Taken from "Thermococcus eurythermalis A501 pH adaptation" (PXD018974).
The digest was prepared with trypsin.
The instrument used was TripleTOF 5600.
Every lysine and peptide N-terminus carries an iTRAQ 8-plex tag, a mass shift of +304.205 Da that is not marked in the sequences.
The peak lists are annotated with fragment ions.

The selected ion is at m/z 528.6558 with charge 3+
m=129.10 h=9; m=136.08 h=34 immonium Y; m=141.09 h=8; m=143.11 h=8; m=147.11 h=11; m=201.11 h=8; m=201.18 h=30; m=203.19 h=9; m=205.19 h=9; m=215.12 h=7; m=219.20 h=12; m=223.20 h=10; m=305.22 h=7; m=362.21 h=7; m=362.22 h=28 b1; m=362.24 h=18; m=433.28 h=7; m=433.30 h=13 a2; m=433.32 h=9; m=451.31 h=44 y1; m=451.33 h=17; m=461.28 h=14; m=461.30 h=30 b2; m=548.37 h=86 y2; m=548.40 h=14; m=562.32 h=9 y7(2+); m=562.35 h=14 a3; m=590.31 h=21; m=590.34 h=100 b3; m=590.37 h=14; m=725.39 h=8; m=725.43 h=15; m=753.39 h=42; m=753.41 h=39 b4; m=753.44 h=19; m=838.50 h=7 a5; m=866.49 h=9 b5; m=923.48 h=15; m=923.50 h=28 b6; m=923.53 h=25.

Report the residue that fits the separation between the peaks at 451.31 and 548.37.
Taking the difference yields 97.06, in agreement with proline (P), residue mass 97.05.

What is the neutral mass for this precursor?
Subtract 1.00728 from the m/z and multiply the result by 3: 1582.946 Da.

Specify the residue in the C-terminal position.
Lysine (K).

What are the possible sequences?
* GVEYIGIPK (0.99)

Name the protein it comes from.
Uncharacterized protein (TEU_06650, A0A097QUA0), residues 360 to 368.